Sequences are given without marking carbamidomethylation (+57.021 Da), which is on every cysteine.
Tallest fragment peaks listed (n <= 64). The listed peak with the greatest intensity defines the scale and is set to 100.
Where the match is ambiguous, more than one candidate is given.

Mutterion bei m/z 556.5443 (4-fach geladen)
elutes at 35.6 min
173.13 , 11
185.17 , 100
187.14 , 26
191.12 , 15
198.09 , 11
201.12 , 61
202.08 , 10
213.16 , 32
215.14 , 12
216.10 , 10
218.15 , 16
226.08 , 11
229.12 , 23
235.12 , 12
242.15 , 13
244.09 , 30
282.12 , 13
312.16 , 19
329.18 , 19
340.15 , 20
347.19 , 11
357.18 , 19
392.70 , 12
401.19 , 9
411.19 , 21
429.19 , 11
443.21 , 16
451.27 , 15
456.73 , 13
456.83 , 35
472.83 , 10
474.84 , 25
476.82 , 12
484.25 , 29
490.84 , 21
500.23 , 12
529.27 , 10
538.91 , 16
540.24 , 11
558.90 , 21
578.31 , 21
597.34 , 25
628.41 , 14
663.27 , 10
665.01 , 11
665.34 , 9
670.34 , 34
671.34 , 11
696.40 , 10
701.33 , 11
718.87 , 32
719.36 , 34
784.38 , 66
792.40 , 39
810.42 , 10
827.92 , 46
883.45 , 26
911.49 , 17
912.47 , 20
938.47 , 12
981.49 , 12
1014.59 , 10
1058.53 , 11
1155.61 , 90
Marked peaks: y2 (218.15); y3 (347.19); y4 (484.25); y5 (597.34); y6 (696.40); y8 (911.49); y10 (1155.61); y10++ (578.31); y13++ (718.87); y14++ (792.40); y15++ (827.92); b2 (213.16); y2-NH3 (201.12); y3-H2O (329.18); a2 (185.17); internal SQ-H2O (198.09); internal SQ (216.10); internal DI (229.12); internal HP (235.12); internal LQ (242.15); internal QD (244.09); internal GSH (282.12)
ID: VLQDIAFGSHPFSQVLHEAK
Reliability: high, 99%
PTMs: none | Precursor error: -0.1 ppm | Measured neutral mass: 2222.148 Da

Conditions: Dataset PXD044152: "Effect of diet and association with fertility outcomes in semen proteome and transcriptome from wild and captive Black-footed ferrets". Source organism: Mustela nigripes. Proteins were digested with trypsin.